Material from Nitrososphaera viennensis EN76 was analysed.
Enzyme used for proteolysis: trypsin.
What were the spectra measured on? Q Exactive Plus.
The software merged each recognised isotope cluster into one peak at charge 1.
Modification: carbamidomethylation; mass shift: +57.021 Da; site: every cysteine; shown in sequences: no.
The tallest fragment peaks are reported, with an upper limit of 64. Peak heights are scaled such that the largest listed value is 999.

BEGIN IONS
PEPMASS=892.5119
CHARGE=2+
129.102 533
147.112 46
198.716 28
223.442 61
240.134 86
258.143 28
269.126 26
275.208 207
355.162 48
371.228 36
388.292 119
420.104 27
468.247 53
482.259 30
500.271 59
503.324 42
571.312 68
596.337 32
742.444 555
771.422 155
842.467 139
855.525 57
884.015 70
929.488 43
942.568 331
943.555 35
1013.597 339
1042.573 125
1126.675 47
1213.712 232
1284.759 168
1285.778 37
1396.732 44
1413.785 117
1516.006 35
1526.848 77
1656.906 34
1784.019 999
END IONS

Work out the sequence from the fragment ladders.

Precursor m/z 892.5119 at 2+ works out to 1783.009 Da neutral mass.

y ions, from the C-terminus, starting at water plus a proton (19.018):
y1 147.112: +128.094 = K
y2 275.208: +128.096 = K
y3 388.292: +113.084 = L/I
y4 503.324: +115.032 = D
y? 742.444: +239.120 = a stretch that the mass alone does not identify
y? 855.525: +113.081 = L/I
y? 942.568: +87.043 = S
y? 1013.597: +71.029 = A
y? 1126.675: +113.078 = L/I
y? 1213.712: +87.037 = S
y? 1284.759: +71.047 = A
y? 1413.785: +129.026 = E
MH+ minus the last y ion: 370.23 = a stretch that the mass alone does not identify

b-ion ladder, read starting at the N-terminus, from a single proton (1.007):
b2 258.143: +257.136 = a gap that may be A + W, or E + K, or R + T (this step gives no order)
b3 371.228: +113.085 = L/I
b4 500.271: +129.043 = E
b5 571.312: +71.041 = A
b7 771.422: +200.110 = a gap that may be L/I + S, or T + V (this step gives no order)
b8 842.467: +71.045 = A
b9 929.488: +87.021 = S
b10 1042.573: +113.085 = L/I
b? 1396.732: +354.159 = a stretch that the mass alone does not identify
From the last b ion to the whole peptide (MH+, less water): 369.27 = a stretch that the mass alone does not identify

Putting the steps together: [257.136]LEASLASL[239.120]DLKK. This is not a full sequence. I and L are not distinguished.

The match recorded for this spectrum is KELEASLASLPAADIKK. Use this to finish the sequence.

KE accounts for the 257.136 gap (calc. 257.138).
PAA accounts for the 239.120 gap (calc. 239.127).
Total: 1783.009 Da calculated, 1783.009 Da from the precursor.

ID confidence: 99%
Peak assignments:
  129.102 y1-18
  147.112 y1
  240.134 b2-18
  258.143 b2
  275.208 y2
  355.162 int. PAAD
  371.228 b3
  388.292 y3
  468.247 int. PAADI
  482.259 b4-18
  500.271 b4
  503.324 y4
  571.312 b5
  596.337 int. PAADIK
  742.444 y7
  771.422 b7
  842.467 b8
  855.525 y8
  929.488 b9
  942.568 y9
  1013.597 y10
  1042.573 b10
  1126.675 y11
  1213.712 y12
  1284.759 y13
  1396.732 b14
  1413.785 y14
  1784.019 parent